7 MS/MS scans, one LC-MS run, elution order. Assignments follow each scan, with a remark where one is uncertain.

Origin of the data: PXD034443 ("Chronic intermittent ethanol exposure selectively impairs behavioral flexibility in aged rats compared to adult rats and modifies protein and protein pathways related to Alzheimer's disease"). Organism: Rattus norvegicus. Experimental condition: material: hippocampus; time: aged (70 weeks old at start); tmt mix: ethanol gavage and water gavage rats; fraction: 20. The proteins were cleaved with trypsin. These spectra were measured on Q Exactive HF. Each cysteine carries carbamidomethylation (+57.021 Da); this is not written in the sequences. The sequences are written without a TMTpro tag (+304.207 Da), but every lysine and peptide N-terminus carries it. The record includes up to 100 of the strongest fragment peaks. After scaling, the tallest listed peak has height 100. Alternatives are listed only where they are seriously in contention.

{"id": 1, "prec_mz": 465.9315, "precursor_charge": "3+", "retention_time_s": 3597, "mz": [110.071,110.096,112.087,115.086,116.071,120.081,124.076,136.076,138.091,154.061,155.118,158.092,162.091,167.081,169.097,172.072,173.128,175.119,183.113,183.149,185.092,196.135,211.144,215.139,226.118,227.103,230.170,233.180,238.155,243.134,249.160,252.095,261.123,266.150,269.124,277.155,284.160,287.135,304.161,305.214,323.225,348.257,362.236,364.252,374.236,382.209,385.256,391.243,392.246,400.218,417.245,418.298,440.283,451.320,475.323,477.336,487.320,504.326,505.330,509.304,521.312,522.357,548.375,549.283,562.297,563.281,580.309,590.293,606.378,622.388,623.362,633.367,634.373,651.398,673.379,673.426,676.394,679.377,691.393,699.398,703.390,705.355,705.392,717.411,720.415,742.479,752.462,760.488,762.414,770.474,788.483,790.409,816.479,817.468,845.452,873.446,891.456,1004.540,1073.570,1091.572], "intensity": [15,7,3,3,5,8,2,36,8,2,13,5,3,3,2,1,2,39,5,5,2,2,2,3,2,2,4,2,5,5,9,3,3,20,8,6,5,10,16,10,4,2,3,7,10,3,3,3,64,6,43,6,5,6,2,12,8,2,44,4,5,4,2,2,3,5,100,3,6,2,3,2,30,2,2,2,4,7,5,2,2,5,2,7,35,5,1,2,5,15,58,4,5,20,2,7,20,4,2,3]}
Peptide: SLET(-h2o)VYLER
Assignment confidence: probable, 90%
Runners-up: nothing close
Precursor error: -0.3 ppm
Backbone bonds with an ion: 8 of 8
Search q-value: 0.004
Neutral mass: 1394.773 Da
Fragment ions:
| m/z | ion |
|---|---|
| 112.087 | Imm-R-NH3 |
| 136.076 | Imm-Y |
| 155.118 | int. T(-h2o)V-CO |
| 158.092 | y1-NH3 |
| 175.119 | y1 |
| 183.113 | int. T(-h2o)V |
| 215.139 | int. LE-CO |
| 243.134 | int. LE |
| 249.160 | int. YL-CO |
| 277.155 | int. YL |
| 287.135 | y2-NH3 |
| 304.161 | y2 |
| 305.214 | tag ion |
| 364.252 | a1 |
| 392.246 | b1 |
| 400.218 | y3-NH3 |
| 417.245 | y3 |
| 477.336 | a2 |
| 487.320 | b2-H2O |
| 505.330 | b2 |
| 562.297 | y4-H2O |
| 563.281 | y4-NH3 |
| 580.309 | y4 |
| 606.378 | a3 |
| 634.373 | b3 |
| 679.377 | y5 |
| 699.398 | b4-H2O |
| 717.411 | b4 |
| 762.414 | y6 |
| 788.483 | a5 |
| 816.479 | b5 |
| 873.446 | y7-H2O |
| 891.456 | y7 |
| 1004.540 | y8 |

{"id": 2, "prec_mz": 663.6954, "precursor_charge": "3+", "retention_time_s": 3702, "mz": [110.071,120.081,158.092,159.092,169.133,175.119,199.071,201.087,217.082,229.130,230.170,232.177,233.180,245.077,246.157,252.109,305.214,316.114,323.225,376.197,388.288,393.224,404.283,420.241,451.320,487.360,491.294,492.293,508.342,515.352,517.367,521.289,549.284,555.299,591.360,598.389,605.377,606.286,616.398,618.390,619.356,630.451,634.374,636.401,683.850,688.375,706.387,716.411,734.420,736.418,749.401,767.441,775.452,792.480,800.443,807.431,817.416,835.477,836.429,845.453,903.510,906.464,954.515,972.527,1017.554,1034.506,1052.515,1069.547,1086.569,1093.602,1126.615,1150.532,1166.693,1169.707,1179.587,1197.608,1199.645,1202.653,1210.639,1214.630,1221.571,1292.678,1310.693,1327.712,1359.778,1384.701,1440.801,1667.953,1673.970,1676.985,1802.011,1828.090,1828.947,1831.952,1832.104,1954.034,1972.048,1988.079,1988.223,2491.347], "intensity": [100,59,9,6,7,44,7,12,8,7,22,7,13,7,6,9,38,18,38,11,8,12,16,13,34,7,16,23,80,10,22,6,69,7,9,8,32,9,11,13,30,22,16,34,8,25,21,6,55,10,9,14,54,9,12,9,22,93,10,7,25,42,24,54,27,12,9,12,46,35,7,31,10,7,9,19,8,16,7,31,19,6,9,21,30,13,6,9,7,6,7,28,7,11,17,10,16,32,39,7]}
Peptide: DEILQNHTEIVFAR
Assignment confidence: confident, 99%
Runners-up: nothing close
Precursor error: -0.4 ppm
Backbone bonds with an ion: 12 of 13
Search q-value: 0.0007
Organism: Rattus norvegicus
Neutral mass: 1988.064 Da
Fragment ions:
| m/z | ion |
|---|---|
| 110.071 | Imm-H |
| 120.081 | Imm-F |
| 158.092 | y1-NH3 |
| 175.119 | y1 |
| 229.130 | y2-NH3 |
| 246.157 | y2 |
| 252.109 | int. NH |
| 305.214 | tag ion |
| 376.197 | y3-NH3 |
| 393.224 | y3 |
| 420.241 | b1 |
| 492.293 | y4 |
| 521.289 | a2 |
| 549.284 | b2 |
| 605.377 | y5 |
| 634.374 | a3 |
| 683.850 | b9-H2O^2 |
| 716.411 | y6-H2O |
| 734.420 | y6 |
| 749.401 | b10^2 |
| 775.452 | b4 |
| 903.510 | b5 |
| 954.515 | y8-H2O |
| 972.527 | y8 |
| 1017.554 | b6 |
| 1069.547 | y9-NH3 |
| 1086.569 | y9 |
| 1197.608 | y10-NH3 |
| 1214.630 | y10 |
| 1310.693 | y11-NH3 |
| 1327.712 | y11 |
| 1384.701 | b9 |
| 1440.801 | y12 |

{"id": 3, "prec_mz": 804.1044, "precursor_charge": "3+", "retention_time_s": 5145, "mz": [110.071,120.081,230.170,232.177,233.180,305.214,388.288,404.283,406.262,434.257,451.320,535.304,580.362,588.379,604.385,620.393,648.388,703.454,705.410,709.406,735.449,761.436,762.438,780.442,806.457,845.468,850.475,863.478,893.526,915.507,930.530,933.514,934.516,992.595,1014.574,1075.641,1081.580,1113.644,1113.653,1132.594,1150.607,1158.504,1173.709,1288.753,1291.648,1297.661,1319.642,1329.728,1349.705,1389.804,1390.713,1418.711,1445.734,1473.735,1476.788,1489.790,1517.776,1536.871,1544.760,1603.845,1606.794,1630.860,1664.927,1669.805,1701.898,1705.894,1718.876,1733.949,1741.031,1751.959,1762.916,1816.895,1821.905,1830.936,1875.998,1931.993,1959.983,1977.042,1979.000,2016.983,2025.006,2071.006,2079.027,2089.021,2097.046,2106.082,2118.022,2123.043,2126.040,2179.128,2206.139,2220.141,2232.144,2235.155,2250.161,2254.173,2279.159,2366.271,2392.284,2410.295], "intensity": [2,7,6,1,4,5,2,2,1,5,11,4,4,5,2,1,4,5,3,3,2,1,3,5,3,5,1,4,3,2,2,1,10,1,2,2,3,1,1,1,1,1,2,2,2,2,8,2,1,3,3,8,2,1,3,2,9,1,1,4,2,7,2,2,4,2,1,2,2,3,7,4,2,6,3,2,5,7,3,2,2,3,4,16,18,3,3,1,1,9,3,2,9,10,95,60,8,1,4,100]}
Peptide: ETLGTGAFSEVVLAEEK with a sodium ion in place of a proton (+21.982 Da); the site is not settled
Assignment confidence: probable, 90%
Runners-up: nothing close
Organism: Rattus norvegicus
Neutral mass: 2409.291 Da
Fragment ions:
| m/z | ion |
|---|---|
| 120.081 | Imm-F |
| 305.214 | tag ion |
| 406.262 | a1 |
| 434.257 | b1 |
| 451.320 | y1 |
| 535.304 | b2 |
| 580.362 | y2 |
| 620.393 | a3 |
| 648.388 | b3 |
| 705.410 | b4 |
| 709.406 | y3 |
| 762.438 | y4-H2O |
| 780.442 | y4 |
| 806.457 | b5 |
| 845.468 | b6-H2O |
| 863.478 | b6 |
| 893.526 | y5 |
| 934.516 | b7 |
| 992.595 | y6 |
| 1081.580 | b8 |
| 1150.607 | b9-H2O |
| 1291.648 | a10 |
| 1319.642 | b10 |
| 1329.728 | y9 |
| 1390.713 | a11 |
| 1418.711 | b11 |
| 1476.788 | y10 |
| 1489.790 | a12 |
| 1517.776 | b12 |
| 1630.860 | b13 |
| 1701.898 | b14 |
| 1705.894 | y13 |
| 1762.916 | y14 |
| 1830.936 | b15 |
| 1875.998 | y15 |
| 1931.993 | a16 |
| 1959.983 | b16 |
| 1977.042 | y16 |
| 2410.295 | parent |

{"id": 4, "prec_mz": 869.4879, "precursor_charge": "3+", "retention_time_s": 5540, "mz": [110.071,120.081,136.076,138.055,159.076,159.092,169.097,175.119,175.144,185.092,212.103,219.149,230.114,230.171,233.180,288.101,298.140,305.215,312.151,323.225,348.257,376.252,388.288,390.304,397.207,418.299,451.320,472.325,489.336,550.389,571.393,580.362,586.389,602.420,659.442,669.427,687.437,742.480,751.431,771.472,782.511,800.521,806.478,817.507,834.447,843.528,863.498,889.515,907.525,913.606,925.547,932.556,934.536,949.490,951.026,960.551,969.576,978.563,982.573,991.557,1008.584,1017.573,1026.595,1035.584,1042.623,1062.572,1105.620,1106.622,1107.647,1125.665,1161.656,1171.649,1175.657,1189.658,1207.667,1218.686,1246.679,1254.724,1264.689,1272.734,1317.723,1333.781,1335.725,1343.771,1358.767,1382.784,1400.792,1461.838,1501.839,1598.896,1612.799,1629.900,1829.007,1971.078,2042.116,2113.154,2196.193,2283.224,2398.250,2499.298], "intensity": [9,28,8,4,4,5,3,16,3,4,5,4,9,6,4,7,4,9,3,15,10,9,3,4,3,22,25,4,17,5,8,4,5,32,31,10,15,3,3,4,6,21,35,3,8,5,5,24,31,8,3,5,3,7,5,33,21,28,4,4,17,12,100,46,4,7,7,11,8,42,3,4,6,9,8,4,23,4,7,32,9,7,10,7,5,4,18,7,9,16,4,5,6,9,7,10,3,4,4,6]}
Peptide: ALIGM(ox)TAGATGAFVGPPAEVALIR via the M+3 peak
Assignment confidence: probable, 90%
Runners-up: nothing close
Backbone bonds with an ion: 16 of 23
Organism: Rattus norvegicus
Neutral mass: 2605.442 Da (M+3 peak)
Fragment ions:
| m/z | ion |
|---|---|
| 120.081 | Imm-F |
| 175.119 | y1 |
| 212.103 | int. TAG-H2O |
| 230.114 | int. TAG |
| 298.140 | int. PAE |
| 305.215 | tag ion |
| 348.257 | a1 |
| 376.252 | b1 |
| 397.207 | int. PAEV |
| 472.325 | y4 |
| 489.336 | b2 |
| 571.393 | y5 |
| 602.420 | b3 |
| 659.442 | b4 |
| 742.480 | b5-CH4SO |
| 771.472 | y7 |
| 806.478 | b5 |
| 843.528 | b6-CH4SO |
| 889.515 | b6-H2O |
| 907.525 | b6 |
| 960.551 | b7-H2O |
| 978.563 | b7 |
| 1017.573 | b8-H2O |
| 1035.584 | b8 |
| 1042.623 | b9-CH4SO |
| 1106.622 | b9 |
| 1189.658 | b10-H2O |
| 1207.667 | b10 |
| 1246.679 | b11-H2O |
| 1264.689 | b11 |
| 1317.723 | b12-H2O |
| 1335.725 | b12 |

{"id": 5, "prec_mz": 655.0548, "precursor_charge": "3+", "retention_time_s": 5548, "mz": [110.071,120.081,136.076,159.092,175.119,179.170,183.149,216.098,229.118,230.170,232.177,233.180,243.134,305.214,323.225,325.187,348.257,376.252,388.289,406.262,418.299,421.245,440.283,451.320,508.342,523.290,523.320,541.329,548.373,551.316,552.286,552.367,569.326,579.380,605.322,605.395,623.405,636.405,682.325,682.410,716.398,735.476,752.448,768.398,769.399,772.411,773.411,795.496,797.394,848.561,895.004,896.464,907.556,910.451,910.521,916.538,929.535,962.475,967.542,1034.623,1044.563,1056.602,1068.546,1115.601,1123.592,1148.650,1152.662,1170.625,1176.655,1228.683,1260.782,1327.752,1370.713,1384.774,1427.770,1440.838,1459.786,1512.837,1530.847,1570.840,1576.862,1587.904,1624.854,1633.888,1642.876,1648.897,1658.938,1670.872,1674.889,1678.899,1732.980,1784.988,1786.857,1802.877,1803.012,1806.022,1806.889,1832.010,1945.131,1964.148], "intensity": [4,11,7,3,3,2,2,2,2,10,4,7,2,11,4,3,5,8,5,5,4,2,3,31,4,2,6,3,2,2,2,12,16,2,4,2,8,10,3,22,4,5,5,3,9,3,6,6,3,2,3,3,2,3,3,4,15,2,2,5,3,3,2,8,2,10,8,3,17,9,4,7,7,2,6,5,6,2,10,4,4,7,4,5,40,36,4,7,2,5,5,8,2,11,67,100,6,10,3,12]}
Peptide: AFLVIADSLQQK plus a sodium ion in place of a proton (+21.982 Da), site not determined
Assignment confidence: probable, 90%
Runners-up: nothing close
Neutral mass: 1962.143 Da
Fragment ions:
| m/z | ion |
|---|---|
| 120.081 | Imm-F |
| 305.214 | tag ion |
| 348.257 | a1 |
| 376.252 | b1 |
| 451.320 | y1 |
| 523.320 | b2 |
| 579.380 | y2 |
| 636.405 | b3 |
| 735.476 | b4 |
| 848.561 | b5 |
| 907.556 | y5 |
| 1044.563 | y6 |
| 1056.602 | b7 |
| 1115.601 | y7 |
| 1228.683 | y8 |
| 1327.752 | y9 |
| 1384.774 | b10 |
| 1440.838 | y10 |
| 1512.837 | b11 |
| 1587.904 | y11 |

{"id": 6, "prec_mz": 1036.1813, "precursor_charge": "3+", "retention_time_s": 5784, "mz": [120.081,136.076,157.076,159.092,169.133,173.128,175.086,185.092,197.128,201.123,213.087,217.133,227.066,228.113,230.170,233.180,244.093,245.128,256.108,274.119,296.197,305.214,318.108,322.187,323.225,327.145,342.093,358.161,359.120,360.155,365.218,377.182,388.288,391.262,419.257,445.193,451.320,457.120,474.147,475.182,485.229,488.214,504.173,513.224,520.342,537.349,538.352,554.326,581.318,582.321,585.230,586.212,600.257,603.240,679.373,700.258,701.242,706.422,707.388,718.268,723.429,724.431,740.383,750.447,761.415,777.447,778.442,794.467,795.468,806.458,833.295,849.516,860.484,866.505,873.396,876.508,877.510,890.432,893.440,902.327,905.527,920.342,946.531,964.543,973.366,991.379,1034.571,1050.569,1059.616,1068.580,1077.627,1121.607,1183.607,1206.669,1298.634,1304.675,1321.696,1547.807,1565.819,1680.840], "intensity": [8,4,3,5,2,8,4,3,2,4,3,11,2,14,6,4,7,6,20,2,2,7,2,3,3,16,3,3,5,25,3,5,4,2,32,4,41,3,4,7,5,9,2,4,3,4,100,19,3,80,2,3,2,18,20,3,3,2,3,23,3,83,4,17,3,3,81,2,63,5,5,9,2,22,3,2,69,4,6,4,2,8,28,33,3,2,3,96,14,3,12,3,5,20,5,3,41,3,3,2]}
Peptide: NYPVVSIEDPFDQDDW(ox)AAWSK
Assignment confidence: probable, 90%
Runners-up: nothing close
Precursor error: +0.1 ppm
Backbone bonds with an ion: 19 of 20
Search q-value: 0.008
Organism: Rattus norvegicus
Neutral mass: 3105.522 Da
Fragment ions:
| m/z | ion |
|---|---|
| 120.081 | Imm-F |
| 136.076 | Imm-Y |
| 159.092 | Imm-W |
| 169.133 | int. PV-CO |
| 173.128 | int. SI-CO |
| 185.092 | int. DP-CO |
| 197.128 | int. PV |
| 201.123 | int. SI |
| 213.087 | int. DP |
| 217.133 | int. PF-CO |
| 244.093 | int. DQ |
| 245.128 | int. PF |
| 274.119 | int. W(ox)A |
| 296.197 | int. PVV |
| 305.214 | tag ion |
| 318.108 | int. DW(ox) |
| 358.161 | int. IED |
| 359.120 | int. DQD |
| 360.155 | int. DPF |
| 391.262 | a1 |
| 419.257 | b1 |
| 445.193 | int. SIED |
| 451.320 | y1 |
| 474.147 | int. DQDD |
| 475.182 | int. DPFD |
| 488.214 | int. PFDQ |
| 504.173 | int. DDW(ox)A |
| 520.342 | y2-H2O |
| 538.352 | y2 |
| 554.326 | a2 |
| 582.321 | b2 |
| 603.240 | int. PFDQD |
| 679.373 | b3 |
| 706.422 | y3-H2O |
| 718.268 | int. PFDQDD |
| 724.431 | y3 |
| 750.447 | a4 |
| 761.415 | b4-NH3 |
| 778.442 | b4 |
| 795.468 | y4 |
| 849.516 | a5 |
| 860.484 | b5-NH3 |
| 866.505 | y5 |
| 877.510 | b5 |
| 946.531 | b6-H2O |
| 964.543 | b6 |
| 1050.569 | y6-H2O |
| 1059.616 | b7-H2O |
| 1068.580 | y6 |
| 1077.627 | b7 |
| 1183.607 | y7 |
| 1206.669 | b8 |
| 1298.634 | y8 |
| 1304.675 | b9-NH3 |
| 1321.696 | b9 |
| 1547.807 | b11-H2O |
| 1565.819 | b11 |
| 1680.840 | b12 |

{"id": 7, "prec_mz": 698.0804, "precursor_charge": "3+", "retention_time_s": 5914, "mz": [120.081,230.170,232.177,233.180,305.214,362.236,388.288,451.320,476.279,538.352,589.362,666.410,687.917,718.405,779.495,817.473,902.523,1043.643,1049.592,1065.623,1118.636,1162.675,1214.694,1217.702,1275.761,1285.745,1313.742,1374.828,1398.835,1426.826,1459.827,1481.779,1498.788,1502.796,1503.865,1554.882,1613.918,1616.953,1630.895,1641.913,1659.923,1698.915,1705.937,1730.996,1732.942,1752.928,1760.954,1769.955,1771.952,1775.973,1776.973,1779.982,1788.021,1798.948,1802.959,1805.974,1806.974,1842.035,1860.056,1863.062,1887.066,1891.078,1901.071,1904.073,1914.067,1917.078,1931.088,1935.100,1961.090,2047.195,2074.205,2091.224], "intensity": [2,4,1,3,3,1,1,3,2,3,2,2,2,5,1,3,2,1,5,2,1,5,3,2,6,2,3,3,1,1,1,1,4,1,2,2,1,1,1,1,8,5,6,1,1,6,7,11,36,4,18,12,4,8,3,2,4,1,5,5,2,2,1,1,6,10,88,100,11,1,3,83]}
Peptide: unknown
Neutral mass: 2091.219 Da